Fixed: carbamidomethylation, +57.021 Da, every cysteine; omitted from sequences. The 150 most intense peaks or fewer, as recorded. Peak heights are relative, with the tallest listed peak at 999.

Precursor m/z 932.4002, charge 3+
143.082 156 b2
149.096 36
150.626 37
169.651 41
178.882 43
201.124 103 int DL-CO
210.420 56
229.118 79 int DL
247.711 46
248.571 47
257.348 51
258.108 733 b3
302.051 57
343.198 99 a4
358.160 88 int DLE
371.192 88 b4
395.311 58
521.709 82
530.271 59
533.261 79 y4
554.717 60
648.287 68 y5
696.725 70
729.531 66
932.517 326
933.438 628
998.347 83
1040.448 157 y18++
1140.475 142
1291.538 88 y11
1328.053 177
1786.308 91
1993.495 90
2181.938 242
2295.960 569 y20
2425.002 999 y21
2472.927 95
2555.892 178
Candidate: AADLEDTTEEETAKDNGEVEDQEEK 90%
Molecular formula: C111H175N29O55
Share of listed intensity explained: 54%
From protein: SRSF protein kinase 2 (Srpk2, O54781)
Protein positions: 325-349
Stretches of unproven order: D6-T7, T8-K14, D15-E20, Q22-K25

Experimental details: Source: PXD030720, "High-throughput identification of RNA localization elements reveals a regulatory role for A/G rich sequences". Sample from Mus musculus. Digestion enzyme: trypsin. The mass spectrometer used for acquisition was Q Exactive HF. Note that fragments of known charge are reported as if singly charged.